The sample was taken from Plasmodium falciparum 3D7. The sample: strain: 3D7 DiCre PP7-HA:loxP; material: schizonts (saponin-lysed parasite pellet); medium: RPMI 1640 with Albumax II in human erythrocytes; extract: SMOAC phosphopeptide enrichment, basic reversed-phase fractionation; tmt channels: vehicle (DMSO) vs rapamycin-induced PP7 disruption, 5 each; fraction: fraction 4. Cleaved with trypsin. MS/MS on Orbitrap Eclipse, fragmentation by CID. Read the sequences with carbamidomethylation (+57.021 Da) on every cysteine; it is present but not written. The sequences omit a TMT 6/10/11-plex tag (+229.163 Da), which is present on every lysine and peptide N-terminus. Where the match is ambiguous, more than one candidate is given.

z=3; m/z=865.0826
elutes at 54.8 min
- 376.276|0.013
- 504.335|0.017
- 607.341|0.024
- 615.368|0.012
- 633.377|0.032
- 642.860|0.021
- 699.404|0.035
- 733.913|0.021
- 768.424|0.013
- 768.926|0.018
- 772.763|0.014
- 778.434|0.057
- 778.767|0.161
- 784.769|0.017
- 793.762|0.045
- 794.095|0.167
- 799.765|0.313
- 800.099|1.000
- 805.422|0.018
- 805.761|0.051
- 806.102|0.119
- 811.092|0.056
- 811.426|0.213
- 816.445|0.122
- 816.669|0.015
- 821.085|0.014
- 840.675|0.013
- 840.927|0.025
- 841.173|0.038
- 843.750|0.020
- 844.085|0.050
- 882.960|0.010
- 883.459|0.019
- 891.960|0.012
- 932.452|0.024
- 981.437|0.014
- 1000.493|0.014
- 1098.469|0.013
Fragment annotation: {"844.085": "precursor-CH4SO+++ isotope", "699.404": "b_8++", "633.377": "y_3", "607.341": "b_6++", "642.860": "b_7++", "733.913": "b_9-H3PO4++", "843.750": "precursor-CH4SO+++", "504.335": "y_2", "376.276": "y_1", "1098.469": "y_7-H3PO4", "615.368": "y_3-H2O"}
What it could be: {"KVHM(ox)NEALS(ph)S(ph)NDEQK": "90%"}
Molecular formula: C94[13C]12H178N25[15N]3O40P2S | Precursor error: -0.2 ppm | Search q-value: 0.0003 | From protein: Uncharacterized protein (PF3D7_0625200, C6KT88) | Organism: Plasmodium falciparum | Measured neutral mass: 2592.226 Da | Order taken from the database: K1-E6, S9-D12